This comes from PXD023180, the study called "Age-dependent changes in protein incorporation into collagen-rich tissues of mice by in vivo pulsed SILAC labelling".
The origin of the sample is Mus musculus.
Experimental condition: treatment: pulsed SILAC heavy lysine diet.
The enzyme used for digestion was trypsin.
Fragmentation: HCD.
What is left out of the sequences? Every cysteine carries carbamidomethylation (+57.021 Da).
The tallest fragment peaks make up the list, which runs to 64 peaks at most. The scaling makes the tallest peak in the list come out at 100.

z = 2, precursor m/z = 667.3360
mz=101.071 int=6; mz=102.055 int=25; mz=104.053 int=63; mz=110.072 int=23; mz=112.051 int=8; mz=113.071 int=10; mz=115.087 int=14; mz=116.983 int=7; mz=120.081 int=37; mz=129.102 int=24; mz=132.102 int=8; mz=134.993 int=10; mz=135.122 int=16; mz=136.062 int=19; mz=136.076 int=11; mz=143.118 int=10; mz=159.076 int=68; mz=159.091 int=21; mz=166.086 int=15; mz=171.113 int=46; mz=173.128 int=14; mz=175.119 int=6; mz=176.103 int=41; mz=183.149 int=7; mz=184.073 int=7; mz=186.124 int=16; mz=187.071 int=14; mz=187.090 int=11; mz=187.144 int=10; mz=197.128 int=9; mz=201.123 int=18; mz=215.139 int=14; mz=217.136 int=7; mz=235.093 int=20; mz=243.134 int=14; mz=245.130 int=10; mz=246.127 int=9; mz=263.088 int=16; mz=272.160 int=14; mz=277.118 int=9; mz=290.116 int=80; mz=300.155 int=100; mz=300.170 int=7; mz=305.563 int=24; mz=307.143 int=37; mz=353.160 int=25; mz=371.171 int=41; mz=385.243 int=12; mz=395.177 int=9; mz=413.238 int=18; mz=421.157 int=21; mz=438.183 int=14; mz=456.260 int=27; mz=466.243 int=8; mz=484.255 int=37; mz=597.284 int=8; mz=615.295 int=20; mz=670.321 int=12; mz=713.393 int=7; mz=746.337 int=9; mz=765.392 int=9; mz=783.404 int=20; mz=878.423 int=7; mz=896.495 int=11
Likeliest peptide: LGELPSWIMMR(cit)
Reliability: 0.90
Alternatives: none in contention
Modifications: citrullination on R11
Bonds covered: 7 of 10
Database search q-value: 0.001
From protein: ATP synthase F(0) complex subunit f, mitochondrial (Atp5mf, P56135)
Measured neutral mass: 1332.657 Da
Order not shown by the fragments: L1-G2, P5-W7
Peak assignments:
176.103: y1
307.143: y2
438.183: y3
171.113: b2
300.155: b3
413.238: b4
783.404: b7
896.495: b8
159.076: y1-NH3
290.116: y2-NH3
421.157: y3-NH3
765.392: b7-H2O
143.118: a2
272.160: a3
385.243: a4
187.071: int GE
215.139: int EL-CO
217.136: int IM-CO
235.093: int MM-CO
243.134: int EL
245.130: int IM
263.088: int MM
300.170: int WI
353.160: int PSW-H2O
371.171: int PSW
484.255: int LPSW
615.295: int PSWIM
746.337: int PSWIMM
102.055: imm(E)
104.053: imm(M)
159.091: imm(W)